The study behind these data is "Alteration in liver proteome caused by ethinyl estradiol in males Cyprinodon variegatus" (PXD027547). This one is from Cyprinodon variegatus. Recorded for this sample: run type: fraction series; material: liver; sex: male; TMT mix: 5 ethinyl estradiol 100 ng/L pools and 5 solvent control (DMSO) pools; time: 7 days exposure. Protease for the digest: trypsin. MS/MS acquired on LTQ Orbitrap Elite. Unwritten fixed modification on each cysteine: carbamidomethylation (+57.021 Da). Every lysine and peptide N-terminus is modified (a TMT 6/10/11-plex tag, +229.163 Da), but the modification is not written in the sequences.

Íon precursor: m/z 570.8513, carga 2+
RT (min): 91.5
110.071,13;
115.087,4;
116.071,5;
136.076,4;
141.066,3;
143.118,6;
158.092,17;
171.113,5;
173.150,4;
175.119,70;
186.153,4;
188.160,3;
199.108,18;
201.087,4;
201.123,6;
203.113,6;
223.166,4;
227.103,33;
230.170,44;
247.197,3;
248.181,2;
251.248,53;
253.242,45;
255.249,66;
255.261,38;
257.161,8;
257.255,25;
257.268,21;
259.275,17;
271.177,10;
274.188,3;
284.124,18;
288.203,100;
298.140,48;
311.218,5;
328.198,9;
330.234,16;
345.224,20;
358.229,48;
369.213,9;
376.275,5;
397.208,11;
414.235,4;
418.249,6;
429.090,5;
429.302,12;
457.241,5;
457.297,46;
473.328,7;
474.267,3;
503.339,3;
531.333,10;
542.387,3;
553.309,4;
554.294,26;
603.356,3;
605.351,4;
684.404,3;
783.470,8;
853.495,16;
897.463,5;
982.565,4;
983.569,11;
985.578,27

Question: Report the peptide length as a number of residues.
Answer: 8 residues.

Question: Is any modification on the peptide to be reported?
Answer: No, none.

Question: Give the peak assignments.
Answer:
* 175.119 = y1 +R
* 288.203 = y2 +L
* 474.267 = y4 +AD
* 684.404 = y6 +LP
* 783.470 = y7 +V
* 358.229 = b1 +Q
* 457.297 = b2 +V
* 853.495 = b6
* 158.092 = y1-NH3
* 271.177 = y2-NH3
* 457.241 = y4-NH3
* 553.309 = y5-H2O
* 554.294 = y5-NH3
* 330.234 = a1
* 429.302 = a2
* 542.387 = a3
* 284.124 = PAD internal
* 397.208 = LPAD internal
* 230.170 = cleaved tag

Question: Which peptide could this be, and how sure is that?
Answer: QVLPADLR
Assignment confidence: highly likely

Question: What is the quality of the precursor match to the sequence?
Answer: The error is +1.3 ppm, given a calculated m/z of 570.8506.

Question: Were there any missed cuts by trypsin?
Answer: None present.

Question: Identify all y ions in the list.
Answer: y1, y2, y4, y6 and y7.